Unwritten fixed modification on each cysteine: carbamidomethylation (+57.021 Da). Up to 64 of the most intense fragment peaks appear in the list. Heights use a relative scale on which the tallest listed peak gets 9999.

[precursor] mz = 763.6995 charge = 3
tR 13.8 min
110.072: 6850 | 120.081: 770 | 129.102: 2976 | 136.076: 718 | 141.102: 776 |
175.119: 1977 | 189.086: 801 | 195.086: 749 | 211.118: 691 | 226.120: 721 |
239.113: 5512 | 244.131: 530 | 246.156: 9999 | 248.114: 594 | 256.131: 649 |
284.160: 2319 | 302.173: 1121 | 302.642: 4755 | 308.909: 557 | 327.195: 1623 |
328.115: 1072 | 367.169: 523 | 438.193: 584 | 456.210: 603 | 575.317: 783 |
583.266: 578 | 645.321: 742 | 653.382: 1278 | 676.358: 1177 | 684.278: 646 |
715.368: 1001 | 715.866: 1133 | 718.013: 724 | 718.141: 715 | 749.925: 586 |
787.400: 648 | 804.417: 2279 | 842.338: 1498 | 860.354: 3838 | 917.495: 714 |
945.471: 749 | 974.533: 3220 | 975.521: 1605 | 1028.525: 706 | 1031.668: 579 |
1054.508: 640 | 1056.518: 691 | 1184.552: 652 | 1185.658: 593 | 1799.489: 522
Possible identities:
1) HTAGSFSGDPDDKGIQTTLDAR, probability 90%
Modified residues: none
Elemental formula: C95H149N29O37
Calculated mass: 2288.0669 Da
Precursor error: +4.3 ppm
Share of listed intensity explained: 61%
From protein: Calreticulin (LOC100838375, I1HHV5)
Taxon: Brachypodium distachyon
Order taken from the database: A3-G4, S5-D9, P10-K13, T18-D20
Fragment assignments: {"y2": 246.156, "imm H": 110.072, "b2": 239.113, "b9": 860.354, "y9": 974.533, "y7": 804.417, "y1": 175.119, "b9-18": 842.338, "y6": 676.358, "y13(2+) isotope": 715.866, "int DPD": 328.115, "y13(2+)": 715.368, "y5": 575.317, "imm F": 120.081, "y21(3+)": 718.013, "y8": 917.495, "a2": 211.118, "y7-17": 787.400, "int PDDK": 456.210, "b6-18": 583.266, "int DK": 244.131, "b4": 367.169}

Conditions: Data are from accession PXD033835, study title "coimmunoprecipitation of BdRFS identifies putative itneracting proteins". Sample origin: Brachypodium distachyon. Sample details: material: leaf; health: healthy; extract: co-immunoprecipitation eluate, in-gel trypsin digest. The peptides come from proteins digested with trypsin. Data were collected with HCD fragmentation on Q Exactive HF.